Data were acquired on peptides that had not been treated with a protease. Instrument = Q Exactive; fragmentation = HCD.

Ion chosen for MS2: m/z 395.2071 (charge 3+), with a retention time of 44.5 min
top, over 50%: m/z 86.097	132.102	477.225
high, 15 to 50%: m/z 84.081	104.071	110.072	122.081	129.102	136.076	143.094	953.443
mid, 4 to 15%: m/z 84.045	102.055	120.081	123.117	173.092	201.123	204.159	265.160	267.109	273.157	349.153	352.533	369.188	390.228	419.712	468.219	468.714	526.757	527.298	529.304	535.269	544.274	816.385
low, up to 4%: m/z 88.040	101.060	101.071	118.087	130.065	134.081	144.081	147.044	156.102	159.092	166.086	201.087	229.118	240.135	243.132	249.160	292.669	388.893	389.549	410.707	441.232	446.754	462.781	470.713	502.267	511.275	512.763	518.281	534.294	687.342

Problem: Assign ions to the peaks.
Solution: 132.102 -> y1 +L, 267.109 -> b2 +HE, 369.188 -> b6²⁺, 419.712 -> b7²⁺ +T, 953.443 -> b8 +D, 477.225 -> b8²⁺, 526.757 -> b9²⁺ +V, 410.707 -> b7-H2O²⁺, 468.219 -> b8-H2O²⁺, 468.714 -> b8-NH3²⁺, 201.123 -> internal-SL, 84.045 -> imm. E-H2O, 86.097 -> imm. L/I, 88.040 -> imm. D, 102.055 -> imm. E, 110.072 -> imm. H

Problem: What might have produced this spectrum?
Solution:
1. HERSLNTDVL, near certain, 99%

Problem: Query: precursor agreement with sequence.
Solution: Expected m/z 395.2070; deviation +0.1 ppm.

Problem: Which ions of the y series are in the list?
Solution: y1.

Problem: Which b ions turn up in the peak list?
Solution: b2, b6, b7, b8 and b9.